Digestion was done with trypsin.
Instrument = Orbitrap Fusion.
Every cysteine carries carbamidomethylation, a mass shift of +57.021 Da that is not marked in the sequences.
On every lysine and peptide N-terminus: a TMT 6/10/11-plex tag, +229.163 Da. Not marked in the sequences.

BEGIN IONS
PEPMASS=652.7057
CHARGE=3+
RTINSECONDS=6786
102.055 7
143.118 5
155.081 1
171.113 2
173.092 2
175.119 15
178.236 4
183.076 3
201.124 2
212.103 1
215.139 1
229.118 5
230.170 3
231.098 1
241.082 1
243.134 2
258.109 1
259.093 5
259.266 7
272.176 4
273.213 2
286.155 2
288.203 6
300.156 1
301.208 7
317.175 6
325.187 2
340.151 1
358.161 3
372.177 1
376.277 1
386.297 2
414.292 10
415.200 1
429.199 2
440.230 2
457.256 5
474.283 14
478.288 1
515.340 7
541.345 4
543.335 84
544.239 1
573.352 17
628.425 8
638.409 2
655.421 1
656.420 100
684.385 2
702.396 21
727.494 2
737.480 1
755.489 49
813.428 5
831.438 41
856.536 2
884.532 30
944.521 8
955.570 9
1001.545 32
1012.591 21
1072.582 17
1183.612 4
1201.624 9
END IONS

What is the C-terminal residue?
R (arginine).

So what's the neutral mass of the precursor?
Result 1955.095 Da; calc: (m/z − 1.00728) × 3.

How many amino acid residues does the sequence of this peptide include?
Number of residues: 15.

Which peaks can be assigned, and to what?
102.06 -> imm(E); 143.12 -> int(GI-CO); 171.11 -> int(GI); 175.12 -> y1; 201.12 -> int(VE-CO); 215.14 -> int(LE-CO); 229.12 -> int(VE); 230.17 -> whole tag; 231.10 -> int(EE-CO); 241.08 -> int(EE-H2O); 243.13 -> int(LE); 258.11 -> int(EAG); 259.09 -> int(EE); 273.21 -> a1; 286.16 -> int(VW); 288.20 -> y2; 300.16 -> int(VEA); 301.21 -> b1; 340.15 -> int(EEV-H2O); 358.16 -> int(EEV); 372.18 -> int(IEE); 386.30 -> a2; 414.29 -> b2; 415.20 -> int(EVW); 429.20 -> int(GIEE); 457.26 -> y3-NH3; 474.28 -> y3; 515.34 -> a3; 543.34 -> b3; 544.24 -> int(EEVW); 573.35 -> y4; 628.43 -> a4; 638.41 -> b4-H2O; 656.42 -> b4; 684.39 -> y5-H2O; 702.40 -> y5; 727.49 -> a5; 737.48 -> b5-H2O; 755.49 -> b5; 813.43 -> y6-H2O; 831.44 -> y6; 856.54 -> a6; 884.53 -> b6; 944.52 -> y7; 955.57 -> b7; 1001.55 -> y8; 1012.59 -> b8; 1072.58 -> y9; 1183.61 -> y10-H2O; 1201.62 -> y10

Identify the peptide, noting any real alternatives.
ALEIVEAGIEEVWIR
Certainty: confident

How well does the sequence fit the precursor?
Calculated m/z: 652.7050; error: +1.1 ppm.

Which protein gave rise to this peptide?
DNA-directed RNA polymerase subunit beta' (rpoC, P37871), residues 873 to 887.